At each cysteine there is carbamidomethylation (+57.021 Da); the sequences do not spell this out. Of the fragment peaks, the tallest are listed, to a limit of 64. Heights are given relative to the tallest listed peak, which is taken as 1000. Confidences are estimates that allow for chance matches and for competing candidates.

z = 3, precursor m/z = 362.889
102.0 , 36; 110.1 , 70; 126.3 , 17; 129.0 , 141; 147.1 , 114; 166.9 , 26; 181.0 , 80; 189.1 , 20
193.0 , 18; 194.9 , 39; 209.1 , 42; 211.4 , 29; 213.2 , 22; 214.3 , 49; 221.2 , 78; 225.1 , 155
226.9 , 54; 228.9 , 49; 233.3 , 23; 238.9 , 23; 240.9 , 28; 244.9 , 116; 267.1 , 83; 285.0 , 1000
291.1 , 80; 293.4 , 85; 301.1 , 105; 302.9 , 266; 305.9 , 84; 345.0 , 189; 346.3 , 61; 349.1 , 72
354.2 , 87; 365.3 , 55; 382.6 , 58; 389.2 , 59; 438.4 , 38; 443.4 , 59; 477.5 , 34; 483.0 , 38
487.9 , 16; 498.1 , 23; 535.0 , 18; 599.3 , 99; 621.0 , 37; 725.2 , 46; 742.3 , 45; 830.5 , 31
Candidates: not identified

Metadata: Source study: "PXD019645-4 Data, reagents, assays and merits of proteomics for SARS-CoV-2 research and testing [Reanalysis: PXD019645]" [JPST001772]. Enzymatic digestion was performed using trypsin. The mass spectrometer used for acquisition was Orbitrap Fusion Lumos. Fragments were measured at unit resolution, so match them within 0.5 m/z.